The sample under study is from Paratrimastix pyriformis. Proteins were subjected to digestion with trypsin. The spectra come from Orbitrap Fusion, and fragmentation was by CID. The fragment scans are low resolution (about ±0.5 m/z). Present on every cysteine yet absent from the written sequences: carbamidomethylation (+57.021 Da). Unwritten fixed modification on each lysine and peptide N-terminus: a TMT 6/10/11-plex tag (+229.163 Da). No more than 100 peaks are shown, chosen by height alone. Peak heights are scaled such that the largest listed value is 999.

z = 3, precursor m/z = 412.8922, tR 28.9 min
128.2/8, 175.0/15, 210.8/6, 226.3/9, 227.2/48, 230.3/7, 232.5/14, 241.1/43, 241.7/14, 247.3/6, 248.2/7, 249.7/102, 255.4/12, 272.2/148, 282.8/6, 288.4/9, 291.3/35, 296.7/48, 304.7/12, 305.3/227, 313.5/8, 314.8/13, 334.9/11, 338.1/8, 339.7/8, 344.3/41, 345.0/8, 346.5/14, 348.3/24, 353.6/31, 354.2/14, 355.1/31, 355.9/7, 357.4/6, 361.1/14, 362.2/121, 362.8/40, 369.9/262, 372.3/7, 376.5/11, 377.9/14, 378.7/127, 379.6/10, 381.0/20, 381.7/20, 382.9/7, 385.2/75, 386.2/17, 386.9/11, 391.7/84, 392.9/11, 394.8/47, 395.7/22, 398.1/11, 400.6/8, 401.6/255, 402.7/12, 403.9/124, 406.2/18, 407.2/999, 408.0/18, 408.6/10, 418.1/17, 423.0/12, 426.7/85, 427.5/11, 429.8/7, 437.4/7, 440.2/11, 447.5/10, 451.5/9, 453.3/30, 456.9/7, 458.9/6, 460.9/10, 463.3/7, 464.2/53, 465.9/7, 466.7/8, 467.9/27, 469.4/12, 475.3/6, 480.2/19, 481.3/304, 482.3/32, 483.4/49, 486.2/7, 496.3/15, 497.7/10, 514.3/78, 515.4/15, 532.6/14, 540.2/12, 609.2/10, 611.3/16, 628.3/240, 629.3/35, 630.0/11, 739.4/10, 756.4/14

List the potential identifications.
NHQNEIPR (99%)

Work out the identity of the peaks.
y2 272.2, b3++ 305.3, b1 344.3, b4++ 362.2, y6-H2O++ 369.9, y6++ 378.7, y3 385.2, y3 iso1 386.2, precursor-H2O+++ 407.2, b5++ 426.7, a2 453.3, b2-NH3 464.2, b2 481.3, b2 iso1 482.3, b6++ 483.4, y4 514.3, y4 iso1 515.4, y5 628.3, y5 iso1 629.3

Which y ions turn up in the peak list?
y2, y3, y4, y5 and y6.

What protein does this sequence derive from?
Uncharacterized protein (PAPYR_8901, A0ABQ8U9L5), residues 439 to 446.

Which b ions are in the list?
b1, b2, b3, b4, b5 and b6.